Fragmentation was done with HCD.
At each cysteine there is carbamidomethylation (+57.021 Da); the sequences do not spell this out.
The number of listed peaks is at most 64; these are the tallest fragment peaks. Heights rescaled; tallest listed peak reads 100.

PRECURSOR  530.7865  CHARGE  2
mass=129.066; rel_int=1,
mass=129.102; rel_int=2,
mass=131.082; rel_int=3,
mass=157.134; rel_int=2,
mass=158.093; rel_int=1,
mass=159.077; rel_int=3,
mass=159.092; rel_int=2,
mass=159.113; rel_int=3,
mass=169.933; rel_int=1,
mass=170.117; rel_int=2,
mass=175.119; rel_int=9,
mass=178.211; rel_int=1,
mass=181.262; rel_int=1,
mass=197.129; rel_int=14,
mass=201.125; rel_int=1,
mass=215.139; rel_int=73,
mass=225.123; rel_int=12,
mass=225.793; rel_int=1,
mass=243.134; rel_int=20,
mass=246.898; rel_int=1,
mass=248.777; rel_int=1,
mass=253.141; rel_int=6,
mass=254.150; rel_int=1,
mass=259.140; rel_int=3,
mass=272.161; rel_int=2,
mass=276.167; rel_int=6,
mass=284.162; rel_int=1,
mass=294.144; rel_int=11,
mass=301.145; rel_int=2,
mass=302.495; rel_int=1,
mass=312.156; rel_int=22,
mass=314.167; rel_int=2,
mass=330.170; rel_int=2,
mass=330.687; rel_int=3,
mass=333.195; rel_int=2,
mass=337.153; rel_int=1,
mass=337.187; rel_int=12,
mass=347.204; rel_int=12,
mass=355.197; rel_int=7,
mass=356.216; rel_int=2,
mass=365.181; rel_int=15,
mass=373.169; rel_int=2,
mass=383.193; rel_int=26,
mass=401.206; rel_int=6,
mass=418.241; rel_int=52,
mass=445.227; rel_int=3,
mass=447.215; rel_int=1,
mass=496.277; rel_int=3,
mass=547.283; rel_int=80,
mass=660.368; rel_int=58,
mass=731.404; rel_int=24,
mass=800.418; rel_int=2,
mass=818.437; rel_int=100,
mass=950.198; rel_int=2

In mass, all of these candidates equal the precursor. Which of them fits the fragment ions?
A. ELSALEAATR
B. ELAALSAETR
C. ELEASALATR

Chosen: A (ELSALEAATR). Matching the b and y ions to the spectrum gives 12 for A, 5 for B and 5 for C.

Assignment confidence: confident
Labelled peaks: y(8) = 818.437, y(5) = 547.283, a(2) = 215.139, y(6) = 660.368, y(4) = 418.241, b(4)-H2O = 383.193, y(7) = 731.404, b(3)-H2O = 312.156, b(2) = 243.134, b(2)-H2O = 225.123, y(3) = 347.204, y(1) = 175.119, b(4) = 401.206, y(2) = 276.167, y(6)^2 = 330.687, internal SA-CO = 131.082, y(2)-NH3 = 259.140, internal SA = 159.077, b(5)-H2O = 496.277, internal LSA = 272.161, b(3) = 330.170, internal EAAT = 373.169, internal LSA-H2O = 254.150, y(1)-NH3 = 158.093, internal LS = 201.125